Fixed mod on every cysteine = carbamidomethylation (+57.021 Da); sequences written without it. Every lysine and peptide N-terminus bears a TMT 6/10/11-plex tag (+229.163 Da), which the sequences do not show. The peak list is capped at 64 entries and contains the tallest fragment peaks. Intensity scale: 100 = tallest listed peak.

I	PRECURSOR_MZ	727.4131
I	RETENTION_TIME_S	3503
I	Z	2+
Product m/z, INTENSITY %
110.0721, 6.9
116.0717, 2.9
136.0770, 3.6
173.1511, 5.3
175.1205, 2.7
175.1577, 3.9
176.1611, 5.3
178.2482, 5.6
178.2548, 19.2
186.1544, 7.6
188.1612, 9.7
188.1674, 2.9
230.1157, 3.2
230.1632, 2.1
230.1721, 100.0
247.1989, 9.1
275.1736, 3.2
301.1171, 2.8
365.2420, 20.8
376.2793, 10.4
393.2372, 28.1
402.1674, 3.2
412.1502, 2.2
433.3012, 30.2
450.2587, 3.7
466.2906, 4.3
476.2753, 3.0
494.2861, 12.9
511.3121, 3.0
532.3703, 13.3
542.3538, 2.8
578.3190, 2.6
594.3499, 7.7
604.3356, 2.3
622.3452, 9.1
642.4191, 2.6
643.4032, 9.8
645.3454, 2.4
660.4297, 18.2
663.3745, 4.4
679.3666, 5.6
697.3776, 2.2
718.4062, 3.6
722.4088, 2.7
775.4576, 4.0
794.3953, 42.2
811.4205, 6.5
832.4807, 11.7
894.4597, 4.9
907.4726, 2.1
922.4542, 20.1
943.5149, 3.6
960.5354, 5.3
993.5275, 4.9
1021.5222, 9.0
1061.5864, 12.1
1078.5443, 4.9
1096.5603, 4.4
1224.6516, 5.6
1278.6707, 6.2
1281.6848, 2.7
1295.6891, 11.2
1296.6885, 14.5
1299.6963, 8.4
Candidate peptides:
1. YTQGDQVGK: very strong, 99%
Mods: only the fixed ones | Precursor error: +9.5 ppm | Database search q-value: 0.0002 | From protein: Penicillin-binding protein 2 (Dhaf_4348, B8FVF1) | Location: 212-220 | Protein's organism: Desulfitobacterium hafniense | Neutral mass: 1452.812 Da | Residues the ladder does not order: none
Peak identities: 136.0770 -> imm Y, 230.1157 -> internal TQ, 230.1721 -> tag ion, 301.1171 -> internal QGD, 365.2420 -> a1, 376.2793 -> y1, 393.2372 -> b1, 402.1674 -> internal TQGD, 433.3012 -> y2, 466.2906 -> a2, 476.2753 -> b2-H2O, 494.2861 -> b2, 532.3703 -> y3, 594.3499 -> a3, 604.3356 -> b3-H2O, 622.3452 -> b3, 642.4191 -> y4-H2O, 643.4032 -> y4-NH3, 660.4297 -> y4, 679.3666 -> b4, 718.4062 -> precursor-H2O++, 775.4576 -> y5, 794.3953 -> b5, 832.4807 -> y6, 894.4597 -> a6, 922.4542 -> b6, 943.5149 -> y7-NH3, 960.5354 -> y7, 993.5275 -> a7, 1021.5222 -> b7, 1061.5864 -> y8, 1078.5443 -> b8

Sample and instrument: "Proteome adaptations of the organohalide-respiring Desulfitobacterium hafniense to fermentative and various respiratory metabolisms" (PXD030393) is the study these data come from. Sample species: Desulfitobacterium hafniense DCB-2. Sample conditions: strain: DCB-2; material: cells; extract: OFF-Gel peptide fraction; fraction: 07. Protease used: trypsin. Data were collected with HCD fragmentation on Orbitrap Fusion Lumos.